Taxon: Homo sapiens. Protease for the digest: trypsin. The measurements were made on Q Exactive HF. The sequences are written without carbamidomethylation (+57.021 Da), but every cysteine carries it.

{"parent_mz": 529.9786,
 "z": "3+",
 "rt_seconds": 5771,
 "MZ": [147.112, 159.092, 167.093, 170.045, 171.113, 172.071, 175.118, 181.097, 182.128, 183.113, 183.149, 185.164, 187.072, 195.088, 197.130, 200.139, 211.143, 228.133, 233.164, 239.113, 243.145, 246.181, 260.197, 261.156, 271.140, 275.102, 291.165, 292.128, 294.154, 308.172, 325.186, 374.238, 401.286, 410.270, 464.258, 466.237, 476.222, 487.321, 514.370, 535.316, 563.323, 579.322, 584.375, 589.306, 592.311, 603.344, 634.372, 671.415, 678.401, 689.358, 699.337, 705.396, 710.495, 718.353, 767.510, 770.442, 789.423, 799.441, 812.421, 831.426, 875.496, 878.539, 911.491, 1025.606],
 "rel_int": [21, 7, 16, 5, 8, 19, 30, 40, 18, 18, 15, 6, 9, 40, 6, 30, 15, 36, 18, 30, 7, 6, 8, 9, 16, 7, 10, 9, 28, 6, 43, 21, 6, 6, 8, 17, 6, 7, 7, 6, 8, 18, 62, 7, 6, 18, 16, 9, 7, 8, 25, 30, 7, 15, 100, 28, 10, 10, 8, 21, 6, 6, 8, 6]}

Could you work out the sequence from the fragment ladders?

The precursor m/z of 529.9786 at charge 3+ translates to a neutral mass of 1586.914 Da.

y ladder, read from the C-terminal end, beginning with water plus a proton (19.018):
y1 147.112: +128.094 = K
y2 260.197: +113.085 = L/I
y3 374.238: +114.041 = N
y4 487.321: +113.083 = L/I
y5 584.375: +97.054 = P
y 770.442: +186.067 = possibly W, or A + D, or E + G
y 1025.606: +255.164 = possibly R + V
Subtract the last y ion from the whole peptide (MH+): 562.32 = a gap that this step does not resolve

For the b series, read from the N-terminus and start from a proton (1.007):
b2 171.113: +170.106 = possibly A + V, or G + L/I
b 464.258: +293.145 = possibly H + R
b 563.323: +99.065 = V
b 634.372: +71.049 = A
b 705.396: +71.024 = A
b 875.496: +170.100 = possibly A + V, or G + L/I

Given the precursor mass, the b ion at 705.396 and the y ion at 770.442 break bonds that are 113.09 apart: L/I
Given the precursor mass, the b ion at 875.496 and the y ion at 770.442 break bonds that are 57.01 apart: G
Given the precursor mass, the b ion at 875.496 and the y ion at 584.375 break bonds that are 129.06 apart: E

Partial sequence: [170.106 Da][293.145 Da]VAALGEPLNLK. Any L could be I.

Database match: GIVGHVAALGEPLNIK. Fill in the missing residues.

Gap 170.106 -> GI (170.106)
Gap 293.145 -> VGH (293.149)
Total: 1586.914 Da calculated, 1586.914 Da from the precursor.

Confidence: 99%
Peak labels:
147.112: y1
260.197: y2
374.238: y3
487.321: y4
584.375: y5
770.442: y7
1025.606: y10
171.113: b2
464.258: b5
563.323: b6
634.372: b7
705.396: b8
875.496: b10
294.154: internal VGH
308.172: internal HVA
325.186: internal PLN